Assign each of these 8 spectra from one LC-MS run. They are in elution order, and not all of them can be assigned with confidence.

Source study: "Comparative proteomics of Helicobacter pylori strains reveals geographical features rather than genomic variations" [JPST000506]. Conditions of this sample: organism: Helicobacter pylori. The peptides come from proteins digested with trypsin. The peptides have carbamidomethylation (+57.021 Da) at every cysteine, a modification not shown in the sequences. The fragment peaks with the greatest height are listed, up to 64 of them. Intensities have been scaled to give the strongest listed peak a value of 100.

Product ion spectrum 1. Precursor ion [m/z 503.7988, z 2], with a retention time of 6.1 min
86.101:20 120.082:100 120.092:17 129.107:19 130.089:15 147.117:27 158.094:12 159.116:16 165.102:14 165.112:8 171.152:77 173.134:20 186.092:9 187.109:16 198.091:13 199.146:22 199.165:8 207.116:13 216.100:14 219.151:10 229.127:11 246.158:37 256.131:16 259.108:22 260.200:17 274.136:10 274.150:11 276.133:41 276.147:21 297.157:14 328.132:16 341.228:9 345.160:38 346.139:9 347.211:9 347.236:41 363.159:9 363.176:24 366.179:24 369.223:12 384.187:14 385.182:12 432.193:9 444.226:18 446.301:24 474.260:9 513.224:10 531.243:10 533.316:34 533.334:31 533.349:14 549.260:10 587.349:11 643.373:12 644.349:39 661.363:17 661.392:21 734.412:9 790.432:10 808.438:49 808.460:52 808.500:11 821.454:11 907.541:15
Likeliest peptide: VVFQSVSIK - very strong
Peak assignments:
86.101 20 ?
120.082 100 F immonium
120.092 17 ?
129.107 19 ?
130.089 15 y1-NH3
147.117 27 y1
158.094 12 ?
159.116 16 ?
165.102 14 ?
165.112 8 ?
171.152 77 a2
173.134 20 ?
186.092 9 ?
187.109 16 ?
198.091 13 ?
199.146 22 b2
199.165 8 ?
207.116 13 ?
216.100 14 ?
219.151 10 ?
229.127 11 ?
246.158 37 ?
256.131 16 ?
259.108 22 ?
260.200 17 y2
274.136 10 ?
274.150 11 ?
276.133 41 ?
276.147 21 ?
297.157 14 ?
328.132 16 ?
341.228 9 ?
345.160 38 internal-FQS-H2O
346.139 9 ?
347.211 9 ?
347.236 41 y3
363.159 9 ?
363.176 24 internal-FQS
366.179 24 ?
369.223 12 ?
384.187 14 ?
385.182 12 ?
432.193 9 ?
444.226 18 ?
446.301 24 y4
474.260 9 ?
513.224 10 ?
531.243 10 ?
533.316 34 ?
533.334 31 y5
533.349 14 ?
549.260 10 ?
587.349 11 ?
643.373 12 y6-H2O
644.349 39 ?
661.363 17 ?
661.392 21 y6
734.412 9 ?
790.432 10 ?
808.438 49 ?
808.460 52 y7
808.500 11 ?
821.454 11 ?
907.541 15 y8

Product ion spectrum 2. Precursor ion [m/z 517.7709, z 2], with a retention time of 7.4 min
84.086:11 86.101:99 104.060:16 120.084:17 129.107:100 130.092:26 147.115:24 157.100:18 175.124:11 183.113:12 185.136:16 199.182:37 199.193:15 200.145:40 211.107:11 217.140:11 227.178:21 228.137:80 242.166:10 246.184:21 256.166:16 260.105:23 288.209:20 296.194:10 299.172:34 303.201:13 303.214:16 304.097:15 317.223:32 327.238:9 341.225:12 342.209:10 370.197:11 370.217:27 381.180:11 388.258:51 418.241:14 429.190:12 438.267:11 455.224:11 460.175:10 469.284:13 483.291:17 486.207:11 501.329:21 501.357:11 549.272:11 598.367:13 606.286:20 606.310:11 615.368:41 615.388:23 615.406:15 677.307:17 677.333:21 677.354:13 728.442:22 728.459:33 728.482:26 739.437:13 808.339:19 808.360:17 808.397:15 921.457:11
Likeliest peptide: ILMAGMDGVK - very strong
Peak assignments:
84.086 11 ?
86.101 99 ?
104.060 16 ?
120.084 17 ?
129.107 100 ?
130.092 26 ?
147.115 24 y1
157.100 18 ?
175.124 11 ?
183.113 12 ?
185.136 16 ?
199.182 37 a2
199.193 15 ?
200.145 40 ?
211.107 11 ?
217.140 11 ?
227.178 21 b2
228.137 80 ?
242.166 10 ?
246.184 21 y2
256.166 16 ?
260.105 23 ?
288.209 20 ?
296.194 10 ?
299.172 34 ?
303.201 13 y3
303.214 16 ?
304.097 15 ?
317.223 32 ?
327.238 9 ?
341.225 12 ?
342.209 10 ?
370.197 11 ?
370.217 27 ?
381.180 11 ?
388.258 51 ?
418.241 14 y4
429.190 12 ?
438.267 11 ?
455.224 11 ?
460.175 10 ?
469.284 13 ?
483.291 17 ?
486.207 11 ?
501.329 21 ?
501.357 11 ?
549.272 11 y5
598.367 13 ?
606.286 20 y6
606.310 11 ?
615.368 41 ?
615.388 23 ?
615.406 15 ?
677.307 17 ?
677.333 21 y7
677.354 13 ?
728.442 22 ?
728.459 33 ?
728.482 26 ?
739.437 13 ?
808.339 19 ?
808.360 17 y8
808.397 15 ?
921.457 11 y9

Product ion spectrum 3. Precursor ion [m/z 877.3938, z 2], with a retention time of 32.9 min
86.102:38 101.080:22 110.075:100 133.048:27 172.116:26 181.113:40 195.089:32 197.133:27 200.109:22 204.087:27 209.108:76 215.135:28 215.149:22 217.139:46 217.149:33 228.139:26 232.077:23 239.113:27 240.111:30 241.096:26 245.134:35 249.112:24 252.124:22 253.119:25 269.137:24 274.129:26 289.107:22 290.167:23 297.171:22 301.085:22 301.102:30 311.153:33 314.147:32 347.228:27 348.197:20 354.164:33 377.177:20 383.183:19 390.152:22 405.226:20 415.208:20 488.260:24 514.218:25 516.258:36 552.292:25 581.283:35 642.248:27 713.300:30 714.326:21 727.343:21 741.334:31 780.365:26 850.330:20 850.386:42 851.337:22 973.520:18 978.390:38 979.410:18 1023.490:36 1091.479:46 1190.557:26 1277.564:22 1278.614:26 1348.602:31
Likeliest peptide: MICASVLQHAYCGSR picked at isotope +1 - very strong
Peak assignments:
86.102 38 ?
101.080 22 ?
110.075 100 ?
133.048 27 ?
172.116 26 ?
181.113 40 ?
195.089 32 ?
197.133 27 ?
200.109 22 ?
204.087 27 ?
209.108 76 ?
215.135 28 ?
215.149 22 ?
217.139 46 a2
217.149 33 ?
228.139 26 ?
232.077 23 ?
239.113 27 ?
240.111 30 ?
241.096 26 ?
245.134 35 b2
249.112 24 ?
252.124 22 ?
253.119 25 ?
269.137 24 ?
274.129 26 ?
289.107 22 ?
290.167 23 ?
297.171 22 ?
301.085 22 ?
301.102 30 ?
311.153 33 ?
314.147 32 ?
347.228 27 ?
348.197 20 ?
354.164 33 ?
377.177 20 a3
383.183 19 ?
390.152 22 ?
405.226 20 ?
415.208 20 ?
488.260 24 ?
514.218 25 ?
516.258 36 ?
552.292 25 ?
581.283 35 ?
642.248 27 y5
713.300 30 y6
714.326 21 ?
727.343 21 ?
741.334 31 ?
780.365 26 ?
850.330 20 y7
850.386 42 ?
851.337 22 y7+i
973.520 18 ?
978.390 38 y8
979.410 18 y8+i
1023.490 36 b9-NH3
1091.479 46 y9
1190.557 26 y10
1277.564 22 y11
1278.614 26 ?
1348.602 31 y12

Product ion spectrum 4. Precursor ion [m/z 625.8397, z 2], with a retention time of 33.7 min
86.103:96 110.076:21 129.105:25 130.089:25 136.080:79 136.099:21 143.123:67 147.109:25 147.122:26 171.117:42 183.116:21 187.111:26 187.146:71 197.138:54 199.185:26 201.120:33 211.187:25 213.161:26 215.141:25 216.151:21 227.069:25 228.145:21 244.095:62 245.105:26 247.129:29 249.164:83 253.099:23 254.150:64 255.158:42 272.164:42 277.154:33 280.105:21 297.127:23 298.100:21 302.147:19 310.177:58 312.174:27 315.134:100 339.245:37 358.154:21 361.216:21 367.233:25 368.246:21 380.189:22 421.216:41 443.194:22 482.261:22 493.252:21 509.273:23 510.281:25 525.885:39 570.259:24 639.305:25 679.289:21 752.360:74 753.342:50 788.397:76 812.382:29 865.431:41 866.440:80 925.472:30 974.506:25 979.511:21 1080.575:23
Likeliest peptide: GLTLINEAQ(+0.98)YK - weak / GLTLIN(+0.98)EAQYK - very weak / GLTLINEAQYK picked at isotope +1 - very weak
Peak assignments (best match):
86.103 96 ?
110.076 21 ?
129.105 25 y1-H2O
130.089 25 y1-NH3
136.080 79 ?
136.099 21 ?
143.123 67 a2
147.109 25 y1
147.122 26 ?
171.117 42 b2
183.116 21 ?
187.111 26 ?
187.146 71 ?
197.138 54 ?
199.185 26 ?
201.120 33 ?
211.187 25 ?
213.161 26 ?
215.141 25 ?
216.151 21 ?
227.069 25 ?
228.145 21 ?
244.095 62 ?
245.105 26 ?
247.129 29 ?
249.164 83 ?
253.099 23 ?
254.150 64 b3-H2O
255.158 42 ?
272.164 42 b3
277.154 33 ?
280.105 21 ?
297.127 23 internal-NEA-H2O
298.100 21 ?
302.147 19 ?
310.177 58 y2
312.174 27 ?
315.134 100 internal-NEA
339.245 37 ?
358.154 21 ?
361.216 21 ?
367.233 25 b4-H2O
368.246 21 ?
380.189 22 ?
421.216 41 y3-H2O
443.194 22 ?
482.261 22 ?
493.252 21 y4-NH3
509.273 23 ?
510.281 25 y4
525.885 39 ?
570.259 24 ?
639.305 25 y5
679.289 21 ?
752.360 74 ?
753.342 50 y6
788.397 76 ?
812.382 29 ?
865.431 41 ?
866.440 80 y7
925.472 30 ?
974.506 25 ?
979.511 21 y8
1080.575 23 y9

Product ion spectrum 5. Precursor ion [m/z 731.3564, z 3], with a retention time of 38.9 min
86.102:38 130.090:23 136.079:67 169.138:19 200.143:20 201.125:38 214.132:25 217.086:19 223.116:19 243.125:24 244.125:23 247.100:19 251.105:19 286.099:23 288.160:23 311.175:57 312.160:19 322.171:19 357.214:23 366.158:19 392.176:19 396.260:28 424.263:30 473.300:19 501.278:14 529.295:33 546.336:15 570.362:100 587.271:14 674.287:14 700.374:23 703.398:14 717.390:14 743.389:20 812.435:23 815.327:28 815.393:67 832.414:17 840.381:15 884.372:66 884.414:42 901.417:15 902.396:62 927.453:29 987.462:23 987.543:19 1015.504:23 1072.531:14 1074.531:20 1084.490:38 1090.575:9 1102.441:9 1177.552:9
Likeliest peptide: RMQLNGDSLSYDNQPVNIK - strong
Peak assignments:
86.102 38 ?
130.090 23 y1-NH3
136.079 67 ?
169.138 19 ?
200.143 20 ?
201.125 38 internal-SL
214.132 25 ?
217.086 19 ?
223.116 19 ?
243.125 24 ?
244.125 23 ?
247.100 19 ?
251.105 19 internal-SY
286.099 23 ?
288.160 23 b2
311.175 57 internal-PVN
312.160 19 ?
322.171 19 b5^2
357.214 23 y3-NH3
366.158 19 ?
392.176 19 ?
396.260 28 ?
424.263 30 internal-PVNI
473.300 19 y4
501.278 14 ?
529.295 33 b4
546.336 15 ?
570.362 100 y5
587.271 14 ?
674.287 14 ?
700.374 23 b6
703.398 14 ?
717.390 14 ?
743.389 20 ?
812.435 23 y7
815.327 28 ?
815.393 67 b7
832.414 17 y15^2
840.381 15 ?
884.372 66 ?
884.414 42 b8-H2O
901.417 15 b16-NH3^2
902.396 62 b8
927.453 29 y8
987.462 23 ?
987.543 19 ?
1015.504 23 b9
1072.531 14 y9-H2O
1074.531 20 ?
1084.490 38 b10-H2O
1090.575 9 y9
1102.441 9 ?
1177.552 9 y10

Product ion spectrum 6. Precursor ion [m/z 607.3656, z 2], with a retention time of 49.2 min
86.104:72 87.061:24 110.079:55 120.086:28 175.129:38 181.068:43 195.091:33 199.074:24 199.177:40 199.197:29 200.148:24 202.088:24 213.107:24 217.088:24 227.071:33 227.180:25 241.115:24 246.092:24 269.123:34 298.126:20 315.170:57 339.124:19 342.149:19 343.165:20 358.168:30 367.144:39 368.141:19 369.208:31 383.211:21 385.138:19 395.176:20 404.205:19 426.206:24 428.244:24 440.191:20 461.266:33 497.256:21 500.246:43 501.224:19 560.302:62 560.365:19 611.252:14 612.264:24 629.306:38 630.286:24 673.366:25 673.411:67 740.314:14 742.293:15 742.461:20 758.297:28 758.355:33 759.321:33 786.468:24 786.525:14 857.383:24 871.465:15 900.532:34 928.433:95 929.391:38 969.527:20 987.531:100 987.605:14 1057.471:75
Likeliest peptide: ILSNLIVGAGTR - strong
Peak assignments:
86.104 72 ?
87.061 24 ?
110.079 55 ?
120.086 28 ?
175.129 38 ?
181.068 43 ?
195.091 33 ?
199.074 24 ?
199.177 40 a2
199.197 29 ?
200.148 24 ?
202.088 24 ?
213.107 24 ?
217.088 24 ?
227.071 33 ?
227.180 25 b2
241.115 24 ?
246.092 24 ?
269.123 34 ?
298.126 20 ?
315.170 57 y3-H2O
339.124 19 ?
342.149 19 ?
343.165 20 ?
358.168 30 ?
367.144 39 ?
368.141 19 ?
369.208 31 ?
383.211 21 ?
385.138 19 ?
395.176 20 ?
404.205 19 y4
426.206 24 ?
428.244 24 b4
440.191 20 ?
461.266 33 ?
497.256 21 ?
500.246 43 ?
501.224 19 ?
560.302 62 y6
560.365 19 ?
611.252 14 ?
612.264 24 ?
629.306 38 ?
630.286 24 ?
673.366 25 ?
673.411 67 y7
740.314 14 ?
742.293 15 ?
742.461 20 ?
758.297 28 ?
758.355 33 ?
759.321 33 ?
786.468 24 y8
786.525 14 ?
857.383 24 ?
871.465 15 ?
900.532 34 y9
928.433 95 ?
929.391 38 ?
969.527 20 y10-H2O
987.531 100 y10
987.605 14 ?
1057.471 75 ?

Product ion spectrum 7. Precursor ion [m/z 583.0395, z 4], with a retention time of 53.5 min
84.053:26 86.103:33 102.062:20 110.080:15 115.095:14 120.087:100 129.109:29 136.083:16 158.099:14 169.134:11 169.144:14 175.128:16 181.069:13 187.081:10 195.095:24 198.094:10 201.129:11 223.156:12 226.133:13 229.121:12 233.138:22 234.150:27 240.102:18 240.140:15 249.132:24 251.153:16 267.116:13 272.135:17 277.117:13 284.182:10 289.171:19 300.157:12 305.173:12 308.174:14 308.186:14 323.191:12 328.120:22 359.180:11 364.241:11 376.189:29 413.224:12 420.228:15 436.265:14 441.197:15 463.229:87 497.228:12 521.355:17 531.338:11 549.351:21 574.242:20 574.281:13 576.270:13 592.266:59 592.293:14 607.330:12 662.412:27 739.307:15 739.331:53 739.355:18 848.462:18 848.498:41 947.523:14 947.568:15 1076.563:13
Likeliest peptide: KGHLILGEVEQDN(+0.98)GVFESSGGR - moderate / KGHLILGEVEQDNGVFESSGGR picked at isotope +1 - very weak / KGHLILGEVEQ(+0.98)DNGVFESSGGR - very weak
Peak assignments (best match):
84.053 26 ?
86.103 33 ?
102.062 20 ?
110.080 15 ?
115.095 14 ?
120.087 100 ?
129.109 29 ?
136.083 16 ?
158.099 14 y1-NH3
169.134 11 ?
169.144 14 ?
175.128 16 ?
181.069 13 ?
187.081 10 ?
195.095 24 ?
198.094 10 ?
201.129 11 ?
223.156 12 ?
226.133 13 ?
229.121 12 ?
233.138 22 ?
234.150 27 ?
240.102 18 ?
240.140 15 ?
249.132 24 ?
251.153 16 ?
267.116 13 ?
272.135 17 y3-NH3
277.117 13 ?
284.182 10 ?
289.171 19 y3
300.157 12 internal-LGE
305.173 12 b3-H2O
308.174 14 internal-GHL
308.186 14 ?
323.191 12 b3
328.120 22 ?
359.180 11 y4-NH3
364.241 11 ?
376.189 29 y4
413.224 12 ?
420.228 15 ?
436.265 14 b4
441.197 15 ?
463.229 87 y5
497.228 12 y10-NH3^2
521.355 17 a5
531.338 11 b5-H2O
549.351 21 b5
574.242 20 y6-H2O
574.281 13 ?
576.270 13 ?
592.266 59 y6
592.293 14 ?
607.330 12 ?
662.412 27 b6
739.307 15 ?
739.331 53 y7
739.355 18 ?
848.462 18 ?
848.498 41 b8
947.523 14 ?
947.568 15 b9
1076.563 13 ?

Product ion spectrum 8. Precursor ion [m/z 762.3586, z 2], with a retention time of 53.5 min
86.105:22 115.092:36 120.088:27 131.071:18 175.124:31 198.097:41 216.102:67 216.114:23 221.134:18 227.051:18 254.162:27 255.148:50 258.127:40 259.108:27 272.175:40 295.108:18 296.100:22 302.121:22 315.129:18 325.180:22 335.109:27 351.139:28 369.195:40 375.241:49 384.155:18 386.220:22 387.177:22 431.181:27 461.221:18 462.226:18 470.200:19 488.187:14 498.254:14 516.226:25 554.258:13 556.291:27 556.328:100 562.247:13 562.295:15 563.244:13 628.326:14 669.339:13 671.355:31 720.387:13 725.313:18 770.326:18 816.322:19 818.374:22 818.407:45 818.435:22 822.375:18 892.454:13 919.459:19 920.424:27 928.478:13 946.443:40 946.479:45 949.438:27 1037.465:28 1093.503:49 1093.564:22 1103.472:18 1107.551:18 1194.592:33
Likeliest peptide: TNNTFQFN(+0.98)GINPR - very strong
Peak assignments:
86.105 22 ?
115.092 36 ?
120.088 27 ?
131.071 18 ?
175.124 31 y1
198.097 41 b2-H2O
216.102 67 b2
216.114 23 ?
221.134 18 ?
227.051 18 ?
254.162 27 y2-H2O
255.148 50 y2-NH3
258.127 40 ?
259.108 27 ?
272.175 40 y2
295.108 18 ?
296.100 22 ?
302.121 22 ?
315.129 18 ?
325.180 22 ?
335.109 27 ?
351.139 28 ?
369.195 40 y3-NH3
375.241 49 ?
384.155 18 ?
386.220 22 y3
387.177 22 ?
431.181 27 b4
461.221 18 ?
462.226 18 ?
470.200 19 ?
488.187 14 ?
498.254 14 ?
516.226 25 ?
554.258 13 ?
556.291 27 ?
556.328 100 y5
562.247 13 ?
562.295 15 ?
563.244 13 ?
628.326 14 ?
669.339 13 ?
671.355 31 y6
720.387 13 ?
725.313 18 ?
770.326 18 ?
816.322 19 ?
818.374 22 ?
818.407 45 y7
818.435 22 ?
822.375 18 ?
892.454 13 ?
919.459 19 ?
920.424 27 ?
928.478 13 ?
946.443 40 ?
946.479 45 y8
949.438 27 ?
1037.465 28 ?
1093.503 49 ?
1093.564 22 y9
1103.472 18 ?
1107.551 18 ?
1194.592 33 y10